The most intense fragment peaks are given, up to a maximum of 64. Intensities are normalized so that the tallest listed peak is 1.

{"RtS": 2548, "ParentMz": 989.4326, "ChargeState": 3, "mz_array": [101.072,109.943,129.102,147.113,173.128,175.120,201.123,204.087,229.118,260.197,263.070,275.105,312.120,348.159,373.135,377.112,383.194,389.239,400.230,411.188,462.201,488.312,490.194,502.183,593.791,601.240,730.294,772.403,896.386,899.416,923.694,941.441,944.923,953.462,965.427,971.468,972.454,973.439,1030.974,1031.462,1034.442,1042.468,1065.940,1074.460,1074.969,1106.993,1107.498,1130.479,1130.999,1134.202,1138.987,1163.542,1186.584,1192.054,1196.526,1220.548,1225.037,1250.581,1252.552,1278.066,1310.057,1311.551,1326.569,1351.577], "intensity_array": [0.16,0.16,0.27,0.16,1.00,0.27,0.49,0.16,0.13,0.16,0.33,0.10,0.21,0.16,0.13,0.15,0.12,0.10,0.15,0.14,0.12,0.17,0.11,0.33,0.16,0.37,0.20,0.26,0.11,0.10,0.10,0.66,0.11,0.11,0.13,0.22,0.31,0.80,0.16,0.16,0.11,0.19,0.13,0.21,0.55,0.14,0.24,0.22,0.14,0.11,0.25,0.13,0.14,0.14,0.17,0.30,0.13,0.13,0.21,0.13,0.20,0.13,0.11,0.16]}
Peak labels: 173.128 = a2 | 973.439 = y17(2+) | 941.441 = y17-64(2+) | 201.123 = b2 | 1220.548 = y23-64(2+) | 175.120 = y1 | 772.403 = y6 | 1138.987 = y20(2+) | 1107.498 = y20-64(2+) isotope | 1130.479 = y20-17(2+) | 1074.460 = y19(2+) | 1252.552 = y23(2+) | 1310.057 = y24(2+) | 1042.468 = y19-64(2+) | 593.791 = y10(2+) | 348.159 = b3 | 101.072 = imm. Q | 377.112 = internal M[Oxidation]DGG | 400.230 = y3 | 1186.584 = y10 | 1106.993 = y20-64(2+) | 1065.940 = y19-17(2+) | 1278.066 = y24-64(2+) | 944.923 = y16(2+) | 896.386 = y15(2+)
Ranking:
  TVM[Oxidation]DGGLESDGPNM[Oxidation]TENGLEDESRPQR (confidence 90%)
PTMs: oxidation on M3 and oxidation on M14 | Chemical formula: C116H188N36O51S2 | Calculated monoisotopic mass: 2965.2666 Da | Mass error: +3.2 ppm | Intensity explained: 50% | Cleavages seen: 12 of 26 | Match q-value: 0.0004 | Precursor neutral mass: 2965.276 Da | Order not shown by the fragments: T1-V2, G5-L7, S9-D10, N13-N17, G18-D21, E22-R24, P25-Q26

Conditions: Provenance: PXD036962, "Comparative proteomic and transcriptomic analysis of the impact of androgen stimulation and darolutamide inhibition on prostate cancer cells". Species of origin: Homo sapiens. Experimental condition: strain: VCaP; material: prostate cancer cell line. The enzyme used for digestion was trypsin. The mass spectrometer used was Q Exactive Plus, with HCD as the fragmentation method.